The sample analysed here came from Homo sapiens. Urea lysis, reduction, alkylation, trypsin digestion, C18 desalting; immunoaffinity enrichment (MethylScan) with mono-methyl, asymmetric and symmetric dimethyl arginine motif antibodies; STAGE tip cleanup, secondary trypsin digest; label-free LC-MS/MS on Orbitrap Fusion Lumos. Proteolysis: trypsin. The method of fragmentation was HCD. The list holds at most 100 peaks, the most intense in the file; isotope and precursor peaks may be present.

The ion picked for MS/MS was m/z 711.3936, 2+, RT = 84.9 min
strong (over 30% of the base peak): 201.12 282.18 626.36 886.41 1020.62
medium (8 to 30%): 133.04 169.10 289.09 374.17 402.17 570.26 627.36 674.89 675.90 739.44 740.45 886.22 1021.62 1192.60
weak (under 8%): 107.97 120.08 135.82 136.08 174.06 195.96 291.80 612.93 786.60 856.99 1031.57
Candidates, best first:
#1 (ac)-MDLPALLPAPTAR(me) (99%)
Theoretical neutral mass: 1420.7748 Da
Bonds covered: 6 of 12
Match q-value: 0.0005
Organism: Homo sapiens
What each peak is: y6 626.36, y7 739.44, y10 1020.62, b1 174.06, b2 289.09, b3 402.17, b5 570.26, a3 374.17, int(PA) 169.10, int(LPA) 282.18, y6 M+1 627.36, y10 M+1 1021.62